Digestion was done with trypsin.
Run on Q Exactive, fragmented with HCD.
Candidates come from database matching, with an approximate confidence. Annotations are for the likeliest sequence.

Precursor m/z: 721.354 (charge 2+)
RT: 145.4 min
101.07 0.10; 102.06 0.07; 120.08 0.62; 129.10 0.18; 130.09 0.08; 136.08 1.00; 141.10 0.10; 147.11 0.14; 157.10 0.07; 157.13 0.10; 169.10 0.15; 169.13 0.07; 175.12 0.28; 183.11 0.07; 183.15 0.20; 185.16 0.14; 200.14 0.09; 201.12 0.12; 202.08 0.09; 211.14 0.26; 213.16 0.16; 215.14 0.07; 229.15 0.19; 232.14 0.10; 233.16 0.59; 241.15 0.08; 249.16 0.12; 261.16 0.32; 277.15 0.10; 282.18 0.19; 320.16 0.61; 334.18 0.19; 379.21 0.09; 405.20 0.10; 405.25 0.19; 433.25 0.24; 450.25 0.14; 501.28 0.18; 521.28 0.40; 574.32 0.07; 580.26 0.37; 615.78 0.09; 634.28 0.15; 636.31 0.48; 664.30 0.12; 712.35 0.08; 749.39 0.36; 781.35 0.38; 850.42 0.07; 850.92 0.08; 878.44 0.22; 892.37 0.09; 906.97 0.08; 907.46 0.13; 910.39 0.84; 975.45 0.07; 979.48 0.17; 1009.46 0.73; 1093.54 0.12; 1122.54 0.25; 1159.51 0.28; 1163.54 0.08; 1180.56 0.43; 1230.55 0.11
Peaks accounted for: 136.08 = immonium Y; 910.39 = y7; 1009.46 = y8; 120.08 = immonium F; 320.16 = b3; 781.35 = y6; 175.12 = y1; 1122.54 = y9; 433.25 = b4; 334.18 = internal GYL; 405.25 = a4; 129.10 = a2; 213.16 = internal LV; 634.28 = y5; 185.16 = internal LV-CO; 249.16 = internal YL-CO; 277.15 = internal YL; 892.37 = y7-H2O; 712.35 = precursor-H2O²⁺; 102.06 = immonium E; 157.10 = b2
What it could be: {"VGYLVEFNDTER": "99%"}
Chemical formula: C64H96N16O22; Monoisotopic mass: 1440.6885 Da; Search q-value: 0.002